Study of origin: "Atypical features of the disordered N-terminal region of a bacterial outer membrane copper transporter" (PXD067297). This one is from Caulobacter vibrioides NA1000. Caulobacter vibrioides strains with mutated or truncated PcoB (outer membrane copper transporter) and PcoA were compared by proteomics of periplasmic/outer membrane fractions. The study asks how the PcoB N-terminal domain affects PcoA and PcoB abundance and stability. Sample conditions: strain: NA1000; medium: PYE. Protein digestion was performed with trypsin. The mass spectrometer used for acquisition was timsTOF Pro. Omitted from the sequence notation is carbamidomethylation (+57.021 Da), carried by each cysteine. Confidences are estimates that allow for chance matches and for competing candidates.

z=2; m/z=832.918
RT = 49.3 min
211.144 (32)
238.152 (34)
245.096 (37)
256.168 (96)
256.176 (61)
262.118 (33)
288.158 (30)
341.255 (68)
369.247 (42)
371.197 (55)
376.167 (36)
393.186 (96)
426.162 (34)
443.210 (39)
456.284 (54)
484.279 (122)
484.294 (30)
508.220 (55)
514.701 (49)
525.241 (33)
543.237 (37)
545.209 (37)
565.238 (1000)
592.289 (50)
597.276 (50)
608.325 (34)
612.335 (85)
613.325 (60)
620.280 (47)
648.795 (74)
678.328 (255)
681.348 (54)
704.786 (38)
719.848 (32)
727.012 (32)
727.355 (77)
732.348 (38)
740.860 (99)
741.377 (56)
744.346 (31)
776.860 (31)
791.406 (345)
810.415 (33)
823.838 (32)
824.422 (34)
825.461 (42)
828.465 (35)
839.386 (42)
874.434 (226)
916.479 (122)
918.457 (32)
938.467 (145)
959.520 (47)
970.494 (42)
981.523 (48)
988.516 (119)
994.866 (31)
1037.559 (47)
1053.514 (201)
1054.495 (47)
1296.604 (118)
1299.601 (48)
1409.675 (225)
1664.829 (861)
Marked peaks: [(393.19, "y3 +SMR"), (508.22, "y4 +D"), (565.24, "y5 +G"), (678.33, "y6 +L"), (791.41, "y7 +L"), (938.47, "y8 +F"), (1053.51, "y9 +D"), (1296.60, "y11 +DQ"), (648.80, "y11++"), (1409.68, "y12 +L"), (740.86, "y13++ +A"), (256.17, "b3 +LAA"), (369.25, "b4 +L"), (484.28, "b5 +D"), (612.34, "b6 +Q"), (727.36, "b7 +D"), (874.43, "b8 +F"), (376.17, "y3-NH3"), (732.35, "y13-NH3++"), (238.15, "b3-H2O"), (970.49, "b9-NH3"), (341.26, "a4"), (456.28, "a5"), (824.42, "precursor-NH3++"), (1664.83, "precursor")]
Rank 1: LAALDQDFLLGDSMR
How sure: very high, 99%
Lower-ranked matches: none close
Elemental formula: C72H117N19O24S | Calculated monoisotopic mass: 1663.8240 Da | Intensity explained: 72% | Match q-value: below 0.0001 | Residues whose order the peaks leave open: L1-A2, S13-R15